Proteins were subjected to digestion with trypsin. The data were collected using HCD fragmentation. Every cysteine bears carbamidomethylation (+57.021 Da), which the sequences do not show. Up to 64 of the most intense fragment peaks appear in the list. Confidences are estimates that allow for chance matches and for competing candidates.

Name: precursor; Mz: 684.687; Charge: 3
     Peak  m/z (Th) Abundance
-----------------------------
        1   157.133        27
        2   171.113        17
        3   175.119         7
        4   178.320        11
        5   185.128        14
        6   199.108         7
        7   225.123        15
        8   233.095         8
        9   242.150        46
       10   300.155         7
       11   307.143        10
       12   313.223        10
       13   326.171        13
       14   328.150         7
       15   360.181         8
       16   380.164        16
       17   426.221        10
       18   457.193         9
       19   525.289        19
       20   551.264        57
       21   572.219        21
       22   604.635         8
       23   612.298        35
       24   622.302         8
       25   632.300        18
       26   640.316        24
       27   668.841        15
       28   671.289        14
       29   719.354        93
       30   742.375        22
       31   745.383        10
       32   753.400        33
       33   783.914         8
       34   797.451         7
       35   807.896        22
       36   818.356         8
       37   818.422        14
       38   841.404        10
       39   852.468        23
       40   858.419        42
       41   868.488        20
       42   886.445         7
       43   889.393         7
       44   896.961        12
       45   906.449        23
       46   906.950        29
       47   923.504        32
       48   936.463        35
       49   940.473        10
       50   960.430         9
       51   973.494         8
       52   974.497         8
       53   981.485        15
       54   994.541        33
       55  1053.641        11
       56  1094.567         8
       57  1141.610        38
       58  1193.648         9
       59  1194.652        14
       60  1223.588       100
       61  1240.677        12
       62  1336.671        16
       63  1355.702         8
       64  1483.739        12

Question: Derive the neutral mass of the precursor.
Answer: Multiplying (m/z − 1.00728) by 3 gives a neutral mass of 2051.039 Da.

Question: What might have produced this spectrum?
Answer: AVEATGATASVIYVPAPFCK
How sure: near certain, 99%
Could also be: none

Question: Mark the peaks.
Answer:
  719.354 y6
  551.264 y4
  753.400 y14-H2O²⁺
  171.113 b2
  981.485 y8
  818.422 y7
  940.473 b11-H2O
  841.404 b10-H2O
  307.143 y2
  1193.648 y10
  1094.567 y9
  360.181 y6²⁺
  622.302 y5
  300.155 b3

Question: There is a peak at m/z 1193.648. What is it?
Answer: Identity of m/z 1193.648: y10 - the last 10 residues (VIYVPAPFCK), charge 1+.